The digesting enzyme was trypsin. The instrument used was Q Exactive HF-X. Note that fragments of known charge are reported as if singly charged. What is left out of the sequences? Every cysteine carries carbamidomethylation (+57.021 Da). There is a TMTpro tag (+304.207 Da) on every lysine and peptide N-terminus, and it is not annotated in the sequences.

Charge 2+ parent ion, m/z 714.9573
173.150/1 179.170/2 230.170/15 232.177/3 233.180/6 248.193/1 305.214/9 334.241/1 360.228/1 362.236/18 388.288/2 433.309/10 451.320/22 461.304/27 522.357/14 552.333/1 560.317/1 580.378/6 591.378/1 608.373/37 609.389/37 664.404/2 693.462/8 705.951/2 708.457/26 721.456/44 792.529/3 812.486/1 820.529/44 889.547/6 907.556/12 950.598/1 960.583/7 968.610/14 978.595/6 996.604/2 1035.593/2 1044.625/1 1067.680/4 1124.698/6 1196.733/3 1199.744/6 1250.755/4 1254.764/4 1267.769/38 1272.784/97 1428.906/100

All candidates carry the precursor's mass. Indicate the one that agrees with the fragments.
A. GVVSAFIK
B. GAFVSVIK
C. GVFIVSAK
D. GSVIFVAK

C (GVFIVSAK). Per candidate, the matched b and y ions number 6 for A, 5 for B, 13 for C and 6 for D.

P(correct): 99%
Explained peaks: cleaved tag at 305.214, a1 at 334.241, int. VFI at 360.228, b1 at 362.236, a2 at 433.309, y1 at 451.320, b2 at 461.304, y2 at 522.357, a3 at 580.378, y3-18 at 591.378, b3 at 608.373, y3 at 609.389, a4 at 693.462, precursor-18^2 at 705.951, y4 at 708.457, b4 at 721.456, a5 at 792.529, b5 at 820.529, b6-18 at 889.547, b6 at 907.556, y6-18 at 950.598, b7-18 at 960.583, y6 at 968.610, b7 at 978.595, y7 at 1067.680, precursor at 1428.906